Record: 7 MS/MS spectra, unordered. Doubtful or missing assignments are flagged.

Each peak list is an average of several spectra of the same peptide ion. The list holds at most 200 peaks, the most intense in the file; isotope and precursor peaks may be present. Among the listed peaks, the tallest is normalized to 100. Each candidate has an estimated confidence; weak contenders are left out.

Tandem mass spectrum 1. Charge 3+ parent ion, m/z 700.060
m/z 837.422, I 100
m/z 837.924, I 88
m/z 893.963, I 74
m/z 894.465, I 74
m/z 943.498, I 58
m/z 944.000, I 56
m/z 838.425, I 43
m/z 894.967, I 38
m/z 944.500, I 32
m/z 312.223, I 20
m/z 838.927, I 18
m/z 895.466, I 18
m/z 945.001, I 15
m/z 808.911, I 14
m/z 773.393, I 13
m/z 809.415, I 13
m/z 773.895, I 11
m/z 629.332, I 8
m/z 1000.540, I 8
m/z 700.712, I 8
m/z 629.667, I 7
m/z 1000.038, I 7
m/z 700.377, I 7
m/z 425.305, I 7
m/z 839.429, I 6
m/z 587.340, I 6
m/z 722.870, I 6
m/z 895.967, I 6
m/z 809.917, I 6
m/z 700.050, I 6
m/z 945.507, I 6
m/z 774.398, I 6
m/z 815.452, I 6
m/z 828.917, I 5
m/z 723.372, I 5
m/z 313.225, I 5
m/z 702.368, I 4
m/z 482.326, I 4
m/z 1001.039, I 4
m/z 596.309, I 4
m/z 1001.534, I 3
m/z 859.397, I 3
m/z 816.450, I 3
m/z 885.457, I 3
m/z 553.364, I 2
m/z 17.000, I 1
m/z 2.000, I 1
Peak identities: 587.340 y5, 702.368 y6, 815.452 y7, 722.870 y12++, 773.393 y13++, 808.911 y14++, 837.422 y15++, 893.963 y16++, 596.309 y16+++, 943.498 y17++, 629.332 y17+++, 1000.038 y18++, 312.223 b3, 425.305 b4, 482.326 b5, 553.364 b6, 828.917 y15-NH3++, 885.457 y16-NH3++, 700.050 parent+++, 313.225 b3 isotope, 629.667 y17+++ isotope, 700.377 parent+++ isotope, 700.712 parent+++ 2nd isotope, 723.372 y12++ isotope, 773.895 y13++ isotope, 774.398 y13++ 2nd isotope, 809.415 y14++ isotope, 809.917 y14++ 2nd isotope, 816.450 y7 isotope, 837.924 y15++ isotope, 838.425 y15++ 2nd isotope, 838.927 y15++ 3rd isotope, 894.465 y16++ isotope, 894.967 y16++ 2nd isotope, 895.466 y16++ 3rd isotope, 944.000 y17++ isotope, 944.500 y17++ 2nd isotope, 945.001 y17++ 3rd isotope, 1000.540 y18++ isotope, 1001.039 y18++ 2nd isotope, 1001.534 y18++ 3rd isotope
Best hit: VLVLGATNRPFDLDEAVIR
Probability correct: 99%
Mods: none
Calculated mass: 2097.1582 Da
Explained intensity: 97%
Backbone bonds with an ion: 10 of 18

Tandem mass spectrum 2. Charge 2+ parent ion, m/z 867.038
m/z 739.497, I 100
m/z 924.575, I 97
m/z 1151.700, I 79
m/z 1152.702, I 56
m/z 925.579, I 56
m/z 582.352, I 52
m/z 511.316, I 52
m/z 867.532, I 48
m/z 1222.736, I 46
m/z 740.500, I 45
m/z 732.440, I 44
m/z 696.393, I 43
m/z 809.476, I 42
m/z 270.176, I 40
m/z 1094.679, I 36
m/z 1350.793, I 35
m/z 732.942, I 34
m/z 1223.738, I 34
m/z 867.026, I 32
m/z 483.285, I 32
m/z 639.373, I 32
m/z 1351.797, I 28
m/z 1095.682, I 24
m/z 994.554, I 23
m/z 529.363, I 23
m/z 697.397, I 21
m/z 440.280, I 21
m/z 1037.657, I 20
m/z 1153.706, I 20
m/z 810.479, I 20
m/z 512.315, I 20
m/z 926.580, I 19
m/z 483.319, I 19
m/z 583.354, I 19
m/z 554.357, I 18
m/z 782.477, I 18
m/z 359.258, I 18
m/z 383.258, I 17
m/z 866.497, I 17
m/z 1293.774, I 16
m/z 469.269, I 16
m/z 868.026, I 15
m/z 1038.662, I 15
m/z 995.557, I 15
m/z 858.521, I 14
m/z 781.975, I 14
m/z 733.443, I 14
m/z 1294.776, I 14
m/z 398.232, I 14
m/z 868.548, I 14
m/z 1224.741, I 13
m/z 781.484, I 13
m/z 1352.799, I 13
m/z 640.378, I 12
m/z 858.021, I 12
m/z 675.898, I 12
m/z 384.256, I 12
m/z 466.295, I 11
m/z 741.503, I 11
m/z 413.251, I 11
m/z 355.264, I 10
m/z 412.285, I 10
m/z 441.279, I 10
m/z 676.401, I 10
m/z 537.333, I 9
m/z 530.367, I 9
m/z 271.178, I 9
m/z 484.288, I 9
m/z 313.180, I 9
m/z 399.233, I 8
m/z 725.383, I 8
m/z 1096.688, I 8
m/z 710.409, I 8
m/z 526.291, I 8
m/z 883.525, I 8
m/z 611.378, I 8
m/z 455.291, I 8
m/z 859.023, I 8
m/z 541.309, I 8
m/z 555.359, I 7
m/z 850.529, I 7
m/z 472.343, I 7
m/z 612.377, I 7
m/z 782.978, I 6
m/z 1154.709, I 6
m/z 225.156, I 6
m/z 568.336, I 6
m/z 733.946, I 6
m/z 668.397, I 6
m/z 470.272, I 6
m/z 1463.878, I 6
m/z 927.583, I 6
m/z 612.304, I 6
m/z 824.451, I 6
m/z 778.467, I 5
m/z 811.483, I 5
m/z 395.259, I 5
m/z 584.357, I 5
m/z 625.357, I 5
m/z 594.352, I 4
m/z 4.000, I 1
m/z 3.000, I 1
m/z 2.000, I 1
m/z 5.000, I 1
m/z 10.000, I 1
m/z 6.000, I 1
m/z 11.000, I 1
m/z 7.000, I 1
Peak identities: 359.258 y3, 472.343 y4, 529.363 y5, 739.497 y7, 924.575 y9, 1037.657 y10, 1094.679 y11, 1151.700 y12, 1222.736 y13, 1293.774 y14, 1350.793 y15, 675.898 y15++, 1463.878 y16, 732.440 y16++, 781.975 y17++, 270.176 b3, 383.258 b4, 440.280 b5, 511.316 b6, 582.352 b7, 639.373 b8, 696.393 b9, 809.476 b10, 994.554 b12, 850.529 y8-NH3, 355.264 a4, 412.285 a5, 483.319 a6, 554.357 a7, 611.378 a8, 668.397 a9, 781.484 a10, 858.021 parent-H2O++, 867.026 parent++, 313.180 internal LGAA, 271.178 b3 isotope, 441.279 b5 isotope, 512.315 b6 isotope, 530.367 y5 isotope, 555.359 a7 isotope, 583.354 b7 isotope, 584.357 b7 2nd isotope, 640.378 b8 isotope, 676.401 y15++ isotope, 697.397 b9 isotope, 732.942 y16++ isotope, 733.443 y16++ 2nd isotope, 733.946 y16++ 3rd isotope, 740.500 y7 isotope, 741.503 y7 2nd isotope, 782.477 y17++ isotope, 782.978 y17++ 2nd isotope, 810.479 b10 isotope, 811.483 b10 2nd isotope, 858.521 parent-H2O++ isotope, 859.023 parent-H2O++ 2nd isotope, 867.532 parent++ isotope, 868.026 parent++ 2nd isotope, 925.579 y9 isotope, 926.580 y9 2nd isotope, 927.583 y9 3rd isotope, 995.557 b12 isotope, 1038.662 y10 isotope, 1095.682 y11 isotope, 1096.688 y11 2nd isotope, 1152.702 y12 isotope, 1153.706 y12 2nd isotope, 1154.709 y12 3rd isotope, 1223.738 y13 isotope, 1224.741 y13 2nd isotope, 1294.776 y14 isotope, 1351.797 y15 isotope, 1352.799 y15 2nd isotope
Best hit: VAVLGAAGGIGQPLGLLVK
Probability correct: 99%
Mods: none
Calculated mass: 1732.0611 Da
Explained intensity: 87%
Backbone bonds with an ion: 13 of 18

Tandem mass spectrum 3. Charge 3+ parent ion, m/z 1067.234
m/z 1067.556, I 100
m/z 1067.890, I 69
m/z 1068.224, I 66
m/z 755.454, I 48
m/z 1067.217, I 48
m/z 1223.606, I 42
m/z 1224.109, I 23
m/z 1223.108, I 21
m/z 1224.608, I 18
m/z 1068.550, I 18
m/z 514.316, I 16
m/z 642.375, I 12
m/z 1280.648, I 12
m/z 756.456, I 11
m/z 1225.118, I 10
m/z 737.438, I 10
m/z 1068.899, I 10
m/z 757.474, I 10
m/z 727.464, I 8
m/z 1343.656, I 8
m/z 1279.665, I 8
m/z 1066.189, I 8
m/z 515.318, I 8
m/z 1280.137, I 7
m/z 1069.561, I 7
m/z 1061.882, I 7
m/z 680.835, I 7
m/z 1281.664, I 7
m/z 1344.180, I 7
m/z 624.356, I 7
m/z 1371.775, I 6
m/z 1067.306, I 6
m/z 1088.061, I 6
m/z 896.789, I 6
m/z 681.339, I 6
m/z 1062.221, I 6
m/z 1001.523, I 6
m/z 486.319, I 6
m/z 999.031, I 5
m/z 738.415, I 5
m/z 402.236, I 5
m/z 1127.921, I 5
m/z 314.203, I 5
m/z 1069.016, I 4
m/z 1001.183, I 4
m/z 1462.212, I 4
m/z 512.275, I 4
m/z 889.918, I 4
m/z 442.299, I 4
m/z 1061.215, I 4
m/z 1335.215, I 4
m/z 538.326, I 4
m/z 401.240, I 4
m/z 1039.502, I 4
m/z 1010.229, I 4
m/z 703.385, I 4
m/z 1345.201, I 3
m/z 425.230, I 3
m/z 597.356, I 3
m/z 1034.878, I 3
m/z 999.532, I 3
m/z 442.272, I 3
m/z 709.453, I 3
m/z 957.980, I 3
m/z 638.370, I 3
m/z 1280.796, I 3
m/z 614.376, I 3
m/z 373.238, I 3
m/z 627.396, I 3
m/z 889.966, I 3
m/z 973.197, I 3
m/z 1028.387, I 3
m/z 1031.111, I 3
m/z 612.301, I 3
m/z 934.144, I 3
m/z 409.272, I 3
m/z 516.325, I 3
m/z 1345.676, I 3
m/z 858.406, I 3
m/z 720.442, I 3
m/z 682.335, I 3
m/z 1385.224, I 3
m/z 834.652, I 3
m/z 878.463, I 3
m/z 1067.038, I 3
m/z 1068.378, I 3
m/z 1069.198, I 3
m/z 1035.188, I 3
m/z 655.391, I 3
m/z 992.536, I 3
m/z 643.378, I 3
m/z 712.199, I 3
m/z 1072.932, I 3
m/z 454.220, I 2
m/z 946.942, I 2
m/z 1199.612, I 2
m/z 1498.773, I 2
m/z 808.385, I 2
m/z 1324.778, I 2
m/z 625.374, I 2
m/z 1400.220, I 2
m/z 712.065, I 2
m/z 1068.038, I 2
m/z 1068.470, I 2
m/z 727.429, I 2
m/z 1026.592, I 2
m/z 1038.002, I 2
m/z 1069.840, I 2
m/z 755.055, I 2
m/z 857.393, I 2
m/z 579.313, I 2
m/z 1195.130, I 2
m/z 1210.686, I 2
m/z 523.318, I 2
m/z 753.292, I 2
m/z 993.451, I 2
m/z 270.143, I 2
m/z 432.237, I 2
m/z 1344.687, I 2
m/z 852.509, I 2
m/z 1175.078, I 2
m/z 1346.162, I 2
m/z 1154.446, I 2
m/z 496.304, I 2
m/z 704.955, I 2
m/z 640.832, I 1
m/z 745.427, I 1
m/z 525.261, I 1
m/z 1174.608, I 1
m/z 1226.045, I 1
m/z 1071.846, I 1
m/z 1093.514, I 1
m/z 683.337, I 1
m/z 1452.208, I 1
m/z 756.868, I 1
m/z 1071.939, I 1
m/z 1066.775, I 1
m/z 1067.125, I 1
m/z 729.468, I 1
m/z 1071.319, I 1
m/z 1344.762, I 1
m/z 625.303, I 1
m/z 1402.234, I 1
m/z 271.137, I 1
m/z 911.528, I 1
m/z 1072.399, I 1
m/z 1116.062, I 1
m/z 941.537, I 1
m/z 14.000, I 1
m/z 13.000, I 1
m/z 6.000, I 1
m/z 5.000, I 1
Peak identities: 432.237 y4, 579.313 y5, 857.393 y7, 1093.514 y9, 680.835 y12++, 1174.608 y23++, 1223.108 y24++, 1279.665 y25++, 1343.656 y26++, 1400.220 y27++, 401.240 b4, 514.316 b5, 642.375 b6, 755.454 b7, 852.509 b8, 1026.592 b10, 1210.686 b12, 1498.773 b29++, 808.385 y15-H2O++, 270.143 b3-H2O, 496.304 b5-H2O, 624.356 b6-H2O, 737.438 b7-H2O, 738.415 b7-NH3, 373.238 a4, 486.319 a5, 614.376 a6, 727.464 a7, 1061.215 parent-H2O+++, 1067.217 parent+++, 314.203 internal SLL, 515.318 b5 isotope, 516.325 b5 2nd isotope, 643.378 b6 isotope, 681.339 y12++ isotope, 756.456 b7 isotope, 1067.556 parent+++ isotope, 1067.890 parent+++ 2nd isotope, 1068.224 parent+++ 3rd isotope, 1223.606 y24++ isotope, 1224.109 y24++ 2nd isotope, 1224.608 y24++ 3rd isotope
Best hit: VTSLLQLPSSLAVLGSDSAPGLHVYDFLDGK
Probability correct: 90%
Mods: none
Calculated mass: 3198.6812 Da
Explained intensity: 62%
Backbone bonds with an ion: 13 of 30

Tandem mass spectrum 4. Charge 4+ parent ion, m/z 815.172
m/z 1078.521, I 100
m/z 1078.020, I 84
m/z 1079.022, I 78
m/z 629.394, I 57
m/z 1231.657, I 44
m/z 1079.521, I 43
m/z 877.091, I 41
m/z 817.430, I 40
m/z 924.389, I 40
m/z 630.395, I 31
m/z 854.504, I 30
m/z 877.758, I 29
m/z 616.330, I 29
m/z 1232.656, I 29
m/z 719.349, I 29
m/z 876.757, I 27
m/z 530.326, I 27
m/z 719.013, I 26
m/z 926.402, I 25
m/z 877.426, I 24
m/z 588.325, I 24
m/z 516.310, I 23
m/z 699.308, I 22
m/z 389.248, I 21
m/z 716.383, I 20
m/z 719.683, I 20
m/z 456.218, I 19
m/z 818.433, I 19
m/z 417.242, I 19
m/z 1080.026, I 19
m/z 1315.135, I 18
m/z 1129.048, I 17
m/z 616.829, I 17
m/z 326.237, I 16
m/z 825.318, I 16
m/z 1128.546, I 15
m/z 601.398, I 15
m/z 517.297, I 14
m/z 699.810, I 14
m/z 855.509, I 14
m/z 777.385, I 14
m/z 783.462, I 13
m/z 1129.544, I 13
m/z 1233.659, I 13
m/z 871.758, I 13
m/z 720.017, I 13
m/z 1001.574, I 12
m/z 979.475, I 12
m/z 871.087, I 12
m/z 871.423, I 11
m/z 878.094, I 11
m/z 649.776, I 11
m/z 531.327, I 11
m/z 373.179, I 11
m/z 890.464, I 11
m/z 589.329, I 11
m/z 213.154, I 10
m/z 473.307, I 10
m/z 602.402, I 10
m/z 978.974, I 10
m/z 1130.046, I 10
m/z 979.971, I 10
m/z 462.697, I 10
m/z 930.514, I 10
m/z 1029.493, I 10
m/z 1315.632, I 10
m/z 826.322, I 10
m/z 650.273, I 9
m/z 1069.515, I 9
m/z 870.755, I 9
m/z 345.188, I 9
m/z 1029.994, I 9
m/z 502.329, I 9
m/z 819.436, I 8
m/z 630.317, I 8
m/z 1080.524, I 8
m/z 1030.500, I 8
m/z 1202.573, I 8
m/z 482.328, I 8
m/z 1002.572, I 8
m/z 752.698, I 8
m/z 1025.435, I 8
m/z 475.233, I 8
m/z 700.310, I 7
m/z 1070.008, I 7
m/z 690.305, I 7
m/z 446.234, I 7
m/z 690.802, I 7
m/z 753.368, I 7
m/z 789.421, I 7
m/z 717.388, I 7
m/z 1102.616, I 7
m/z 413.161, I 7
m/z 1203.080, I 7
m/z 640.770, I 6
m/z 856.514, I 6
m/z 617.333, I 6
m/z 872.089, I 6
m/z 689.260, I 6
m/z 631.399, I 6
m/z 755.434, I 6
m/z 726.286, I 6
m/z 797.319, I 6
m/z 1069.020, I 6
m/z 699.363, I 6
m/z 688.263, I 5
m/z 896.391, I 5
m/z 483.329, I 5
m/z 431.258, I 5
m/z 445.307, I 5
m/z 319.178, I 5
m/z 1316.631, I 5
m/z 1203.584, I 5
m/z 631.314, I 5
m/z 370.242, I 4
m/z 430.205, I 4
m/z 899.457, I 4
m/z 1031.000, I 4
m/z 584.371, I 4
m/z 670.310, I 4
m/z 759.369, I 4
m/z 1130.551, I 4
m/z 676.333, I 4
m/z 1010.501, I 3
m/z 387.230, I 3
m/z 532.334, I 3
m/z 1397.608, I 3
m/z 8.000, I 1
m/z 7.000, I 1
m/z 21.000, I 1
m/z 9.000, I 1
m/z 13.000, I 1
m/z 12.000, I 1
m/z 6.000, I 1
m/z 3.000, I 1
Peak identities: 517.297 y4, 588.325 y5, 716.383 y6, 817.430 y7, 930.514 y8, 1231.657 y11, 616.330 y11++, 899.457 y16++, 1202.573 y21++, 1315.135 y24++, 213.154 b2, 326.237 b3, 473.307 b4, 530.326 b5, 629.394 b6, 783.462 b8, 854.504 b9, 1001.574 b10, 1102.616 b11, 370.242 y3-H2O, 699.363 y6-NH3, 789.421 y14-H2O++, 1069.515 y19-H2O++, 445.307 a4, 502.329 a5, 601.398 a6, 373.179 internal PGAF, 417.242 internal LFGV, 431.258 internal ILFG, 531.327 b5 isotope, 532.334 b5 2nd isotope, 589.329 y5 isotope, 602.402 a6 isotope, 616.829 y11++ isotope, 617.333 y11++ 2nd isotope, 630.395 b6 isotope, 631.399 b6 2nd isotope, 717.388 y6 isotope, 818.433 y7 isotope, 819.436 y7 2nd isotope, 855.509 b9 isotope, 856.514 b9 2nd isotope, 1002.572 b10 isotope, 1070.008 y19-H2O++ isotope, 1203.080 y21++ isotope, 1203.584 y21++ 2nd isotope, 1232.656 y11 isotope, 1233.659 y11 2nd isotope, 1315.632 y24++ isotope
Best hit: VILFGVPGAFTPTC[Carbamidomethyl]SN[Deamidated]QHVPGFITQAEQLK
Probability correct: 70%
Alternatives: VILFGVPGAFTPTC[Carbamidomethyl]SNQ[Deamidated]HVPGFITQAEQLK - 30%

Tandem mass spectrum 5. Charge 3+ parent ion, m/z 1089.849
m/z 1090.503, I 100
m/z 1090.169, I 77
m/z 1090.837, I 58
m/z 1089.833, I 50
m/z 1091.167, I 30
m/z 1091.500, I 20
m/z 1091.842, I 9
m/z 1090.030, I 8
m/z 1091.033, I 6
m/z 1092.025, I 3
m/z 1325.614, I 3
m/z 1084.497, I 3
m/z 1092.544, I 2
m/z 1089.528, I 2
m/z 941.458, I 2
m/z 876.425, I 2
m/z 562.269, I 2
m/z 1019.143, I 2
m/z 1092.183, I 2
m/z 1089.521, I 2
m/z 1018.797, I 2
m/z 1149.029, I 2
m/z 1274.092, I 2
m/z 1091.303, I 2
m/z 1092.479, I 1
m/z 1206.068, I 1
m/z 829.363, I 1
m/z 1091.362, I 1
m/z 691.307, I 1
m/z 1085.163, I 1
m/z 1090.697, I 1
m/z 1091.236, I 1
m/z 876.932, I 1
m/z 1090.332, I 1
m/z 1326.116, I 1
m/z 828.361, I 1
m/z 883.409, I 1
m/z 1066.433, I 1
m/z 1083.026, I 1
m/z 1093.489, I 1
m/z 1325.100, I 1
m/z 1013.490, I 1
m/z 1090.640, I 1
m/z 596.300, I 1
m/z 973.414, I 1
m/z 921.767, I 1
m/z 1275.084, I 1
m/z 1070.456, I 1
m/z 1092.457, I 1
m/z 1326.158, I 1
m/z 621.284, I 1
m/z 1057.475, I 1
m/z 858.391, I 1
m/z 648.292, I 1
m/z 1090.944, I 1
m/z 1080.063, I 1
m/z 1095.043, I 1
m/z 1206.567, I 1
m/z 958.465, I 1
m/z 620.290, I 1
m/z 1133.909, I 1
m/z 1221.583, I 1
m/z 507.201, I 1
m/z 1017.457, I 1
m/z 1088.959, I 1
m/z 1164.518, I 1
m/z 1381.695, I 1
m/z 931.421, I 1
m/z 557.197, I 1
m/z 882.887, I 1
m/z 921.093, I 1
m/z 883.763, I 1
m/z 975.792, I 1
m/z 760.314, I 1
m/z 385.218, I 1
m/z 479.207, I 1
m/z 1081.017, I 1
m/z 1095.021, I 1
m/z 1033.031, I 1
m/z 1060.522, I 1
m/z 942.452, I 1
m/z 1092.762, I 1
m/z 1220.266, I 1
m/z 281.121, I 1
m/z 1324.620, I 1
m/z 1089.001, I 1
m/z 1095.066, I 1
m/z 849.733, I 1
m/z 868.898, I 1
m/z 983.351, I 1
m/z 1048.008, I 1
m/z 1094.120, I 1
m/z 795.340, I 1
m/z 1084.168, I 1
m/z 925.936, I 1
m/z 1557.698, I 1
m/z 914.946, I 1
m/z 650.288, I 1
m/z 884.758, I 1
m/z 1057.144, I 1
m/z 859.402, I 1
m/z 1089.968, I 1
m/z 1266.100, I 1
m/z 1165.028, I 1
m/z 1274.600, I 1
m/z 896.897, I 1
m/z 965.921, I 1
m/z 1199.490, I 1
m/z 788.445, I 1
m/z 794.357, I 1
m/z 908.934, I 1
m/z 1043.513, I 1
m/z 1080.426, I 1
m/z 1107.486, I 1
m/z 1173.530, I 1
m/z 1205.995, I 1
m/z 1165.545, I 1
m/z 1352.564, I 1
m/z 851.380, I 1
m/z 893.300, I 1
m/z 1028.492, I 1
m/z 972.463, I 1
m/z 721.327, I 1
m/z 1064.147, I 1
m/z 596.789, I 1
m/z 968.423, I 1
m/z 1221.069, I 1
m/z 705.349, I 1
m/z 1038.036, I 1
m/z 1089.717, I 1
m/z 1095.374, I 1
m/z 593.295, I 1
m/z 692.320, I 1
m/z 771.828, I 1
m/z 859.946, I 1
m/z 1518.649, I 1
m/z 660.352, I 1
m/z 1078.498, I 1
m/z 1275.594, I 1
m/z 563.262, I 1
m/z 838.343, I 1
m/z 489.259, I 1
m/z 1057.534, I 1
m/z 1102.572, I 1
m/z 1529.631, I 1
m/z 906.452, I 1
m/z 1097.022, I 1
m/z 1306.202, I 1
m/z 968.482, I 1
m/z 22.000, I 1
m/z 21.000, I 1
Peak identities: 562.269 y5, 691.307 y6, 828.361 y7, 941.458 y8, 596.300 y10++, 705.349 y12++, 876.425 y15++, 1083.026 y19++, 1274.092 y22++, 1324.620 y23++, 507.201 b4, 620.290 b5, 721.327 b6, 858.391 b7, 1107.486 b19++, 1017.457 y18-NH3++, 1518.649 y26-NH3++, 1199.490 b10-H2O, 692.320 b12-H2O++, 479.207 a4, 1084.168 parent-NH3+++, 1089.833 parent+++, 859.402 b7 isotope, 876.932 y15++ isotope, 942.452 y8 isotope, 1090.169 parent+++ isotope, 1090.503 parent+++ 2nd isotope, 1090.837 parent+++ 3rd isotope, 1274.600 y22++ isotope, 1275.084 y22++ 2nd isotope, 1275.594 y22++ 3rd isotope, 1325.100 y23++ isotope, 1325.614 y23++ 2nd isotope, 1326.116 y23++ 3rd isotope
Best hit: VDEYITHNMNLADINDAFHLLHEGGC[Carbamidomethyl]LR
Probability correct: 99%
Mods: carbamidomethylation on C26
Calculated mass: 3266.5237 Da
Explained intensity: 66%
Backbone bonds with an ion: 13 of 27

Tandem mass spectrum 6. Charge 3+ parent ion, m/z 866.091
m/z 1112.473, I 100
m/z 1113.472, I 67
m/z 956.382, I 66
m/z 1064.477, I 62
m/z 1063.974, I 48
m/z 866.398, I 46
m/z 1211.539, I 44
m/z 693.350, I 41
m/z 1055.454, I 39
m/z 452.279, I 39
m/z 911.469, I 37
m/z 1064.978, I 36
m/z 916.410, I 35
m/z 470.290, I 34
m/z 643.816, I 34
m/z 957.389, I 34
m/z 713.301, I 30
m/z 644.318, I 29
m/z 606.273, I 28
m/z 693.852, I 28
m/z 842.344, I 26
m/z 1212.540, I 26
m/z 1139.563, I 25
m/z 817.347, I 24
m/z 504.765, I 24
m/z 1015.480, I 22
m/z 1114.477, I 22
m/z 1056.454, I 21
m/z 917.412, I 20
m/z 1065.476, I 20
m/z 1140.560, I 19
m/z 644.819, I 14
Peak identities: 713.301 y6, 842.344 y7, 956.382 y8, 1055.454 y9, 1112.473 y10, 1211.539 y11, 606.273 y11++, 1063.974 y20++, 470.290 b5, 911.469 b10, 1139.563 b12, 452.279 b5-H2O, 957.389 y8 isotope, 1056.454 y9 isotope, 1064.477 y20++ isotope, 1064.978 y20++ 2nd isotope, 1065.476 y20++ 3rd isotope, 1113.472 y10 isotope, 1114.477 y10 2nd isotope, 1140.560 b12 isotope, 1212.540 y11 isotope
Best hit: VVISAPSADAPMFVVGVNENSYDSK
Probability correct: 90%
Mods: none
Calculated mass: 2595.2527 Da
Explained intensity: 72%
Backbone bonds with an ion: 9 of 24

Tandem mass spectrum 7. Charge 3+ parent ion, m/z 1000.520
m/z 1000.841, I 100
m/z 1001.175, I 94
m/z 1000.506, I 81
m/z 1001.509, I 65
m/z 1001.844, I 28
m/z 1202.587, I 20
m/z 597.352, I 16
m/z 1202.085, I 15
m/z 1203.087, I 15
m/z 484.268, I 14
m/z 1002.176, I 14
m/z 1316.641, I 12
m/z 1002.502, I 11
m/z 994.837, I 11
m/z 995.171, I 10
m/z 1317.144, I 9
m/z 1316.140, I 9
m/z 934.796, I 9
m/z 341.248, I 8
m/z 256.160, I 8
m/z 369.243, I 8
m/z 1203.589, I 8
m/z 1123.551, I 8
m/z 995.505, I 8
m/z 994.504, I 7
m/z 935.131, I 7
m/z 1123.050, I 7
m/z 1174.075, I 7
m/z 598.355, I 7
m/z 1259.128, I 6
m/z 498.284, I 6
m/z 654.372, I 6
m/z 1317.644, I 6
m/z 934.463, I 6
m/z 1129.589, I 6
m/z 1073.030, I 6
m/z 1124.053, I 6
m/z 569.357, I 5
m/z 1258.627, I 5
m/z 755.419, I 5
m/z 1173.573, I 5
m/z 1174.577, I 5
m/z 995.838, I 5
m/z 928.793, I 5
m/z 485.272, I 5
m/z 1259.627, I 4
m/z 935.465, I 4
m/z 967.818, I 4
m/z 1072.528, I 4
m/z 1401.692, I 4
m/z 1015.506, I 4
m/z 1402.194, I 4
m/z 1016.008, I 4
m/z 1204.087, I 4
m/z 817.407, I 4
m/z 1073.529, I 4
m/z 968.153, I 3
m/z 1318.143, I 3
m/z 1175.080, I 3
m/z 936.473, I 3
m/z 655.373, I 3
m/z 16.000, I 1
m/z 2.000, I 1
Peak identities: 817.407 y8, 1015.506 y21++, 1072.528 y22++, 1123.050 y23++, 1173.573 y24++, 1202.085 y25++, 1258.627 y26++, 1316.140 y27++, 934.463 y29+++, 256.160 b3, 369.243 b4, 484.268 b5, 597.352 b6, 654.372 b7, 755.419 b8, 341.248 a4, 569.357 a6, 994.504 parent-H2O+++, 1000.506 parent+++, 485.272 b5 isotope, 598.355 b6 isotope, 655.373 b7 isotope, 934.796 y29+++ isotope, 935.131 y29+++ 2nd isotope, 935.465 y29+++ 3rd isotope, 994.837 parent-H2O+++ isotope, 995.171 parent-H2O+++ 2nd isotope, 995.505 parent-H2O+++ 3rd isotope, 1000.841 parent+++ isotope, 1001.175 parent+++ 2nd isotope, 1001.509 parent+++ 3rd isotope, 1016.008 y21++ isotope, 1073.030 y22++ isotope, 1073.529 y22++ 2nd isotope, 1123.551 y23++ isotope, 1124.053 y23++ 2nd isotope, 1174.075 y24++ isotope, 1174.577 y24++ 2nd isotope, 1175.080 y24++ 3rd isotope, 1202.587 y25++ isotope, 1203.087 y25++ 2nd isotope, 1203.589 y25++ 3rd isotope, 1259.128 y26++ isotope, 1259.627 y26++ 2nd isotope, 1316.641 y27++ isotope, 1317.144 y27++ 2nd isotope, 1317.644 y27++ 3rd isotope
Best hit: VVGIDLGTTNSAVAAMEGGKPTIVTNAEGAR
Probability correct: 90%
Mods: none
Calculated mass: 2998.5393 Da
Explained intensity: 87%
Backbone bonds with an ion: 10 of 30

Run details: The sample was obtained from Zea mays. Spectra were acquired by CID fragmentation.